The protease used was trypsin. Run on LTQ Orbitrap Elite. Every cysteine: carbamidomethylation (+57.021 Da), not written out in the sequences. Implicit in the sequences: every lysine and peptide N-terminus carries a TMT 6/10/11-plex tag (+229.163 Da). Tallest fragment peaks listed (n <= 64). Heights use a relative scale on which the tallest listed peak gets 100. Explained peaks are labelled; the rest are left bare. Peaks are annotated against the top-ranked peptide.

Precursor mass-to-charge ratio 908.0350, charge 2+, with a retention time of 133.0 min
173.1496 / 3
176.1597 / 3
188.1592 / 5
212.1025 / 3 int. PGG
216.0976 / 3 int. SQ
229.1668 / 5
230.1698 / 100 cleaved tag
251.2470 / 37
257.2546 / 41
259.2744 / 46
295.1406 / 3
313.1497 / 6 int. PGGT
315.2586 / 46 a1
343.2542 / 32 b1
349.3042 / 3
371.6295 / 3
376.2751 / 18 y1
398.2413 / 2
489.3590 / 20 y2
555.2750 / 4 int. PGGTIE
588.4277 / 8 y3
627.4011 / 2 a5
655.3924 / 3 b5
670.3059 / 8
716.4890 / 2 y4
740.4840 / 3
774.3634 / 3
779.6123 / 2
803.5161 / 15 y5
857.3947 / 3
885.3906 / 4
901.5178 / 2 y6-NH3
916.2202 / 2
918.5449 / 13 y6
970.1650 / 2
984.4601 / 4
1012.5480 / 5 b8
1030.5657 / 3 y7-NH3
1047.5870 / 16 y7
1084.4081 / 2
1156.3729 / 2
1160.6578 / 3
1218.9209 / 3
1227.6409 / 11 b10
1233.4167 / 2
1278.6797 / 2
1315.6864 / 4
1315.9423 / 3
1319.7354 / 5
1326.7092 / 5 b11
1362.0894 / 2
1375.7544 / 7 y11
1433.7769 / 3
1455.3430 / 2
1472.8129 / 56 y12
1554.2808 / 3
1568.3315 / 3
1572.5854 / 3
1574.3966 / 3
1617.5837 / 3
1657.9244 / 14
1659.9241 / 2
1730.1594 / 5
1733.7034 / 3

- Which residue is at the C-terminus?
  Lysine, K.

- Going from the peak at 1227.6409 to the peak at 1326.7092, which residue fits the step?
  The gap is 99.0683, which matches valine (V), residue mass 99.0684.

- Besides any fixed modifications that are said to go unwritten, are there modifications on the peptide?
  No.

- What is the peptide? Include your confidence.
  IPGGTIEDSQVLK - almost certain

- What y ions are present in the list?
  y1, y2, y3, y4, y5, y6, y7, y11 and y12.

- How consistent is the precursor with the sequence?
  Error in ppm: 0.0 (calculated m/z 908.0350).

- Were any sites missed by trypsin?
  There are none.